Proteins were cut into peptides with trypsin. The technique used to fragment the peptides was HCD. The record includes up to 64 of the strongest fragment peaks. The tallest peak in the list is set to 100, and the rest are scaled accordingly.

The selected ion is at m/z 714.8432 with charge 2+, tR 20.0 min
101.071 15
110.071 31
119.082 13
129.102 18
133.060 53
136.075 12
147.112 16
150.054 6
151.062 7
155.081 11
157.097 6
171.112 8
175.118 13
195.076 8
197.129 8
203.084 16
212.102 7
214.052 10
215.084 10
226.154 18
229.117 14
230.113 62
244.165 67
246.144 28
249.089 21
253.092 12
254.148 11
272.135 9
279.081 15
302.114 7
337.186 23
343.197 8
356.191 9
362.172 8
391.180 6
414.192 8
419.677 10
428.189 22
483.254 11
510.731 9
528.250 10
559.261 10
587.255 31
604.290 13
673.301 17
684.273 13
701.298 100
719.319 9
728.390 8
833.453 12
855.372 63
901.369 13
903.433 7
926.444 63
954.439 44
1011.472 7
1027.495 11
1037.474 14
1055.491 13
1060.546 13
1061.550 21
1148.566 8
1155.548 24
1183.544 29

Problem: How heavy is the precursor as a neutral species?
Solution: Taking the proton mass 1.00728 off the m/z and then multiplying by 2 gives 1427.672 Da.

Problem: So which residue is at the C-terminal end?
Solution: Asparagine (N)

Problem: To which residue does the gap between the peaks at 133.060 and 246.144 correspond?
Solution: The residue mass of leucine or isoleucine (L/I) is 113.084, which matches the gap of 113.084.

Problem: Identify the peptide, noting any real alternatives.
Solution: RDWENPGVTQLN
Conf.: 0.90

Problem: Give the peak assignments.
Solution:
immonium Q	101.071
y1	133.060
y2-NH3	229.117
y2	246.144
internal PGV	254.148
b2	272.135
internal TQL	343.197
y3-H2O	356.191
b7-NH3(2+)	419.677
b7(2+)	428.189
internal PGVTQ	483.254
b9(2+)	528.250
a4	559.261
b4	587.255
a5	673.301
b5-NH3	684.273
b5	701.298
y7	728.390
b7	855.372
a8	926.444
b8	954.439
a9	1027.495
b9-H2O	1037.474
b9	1055.491
a10	1155.548
b10	1183.544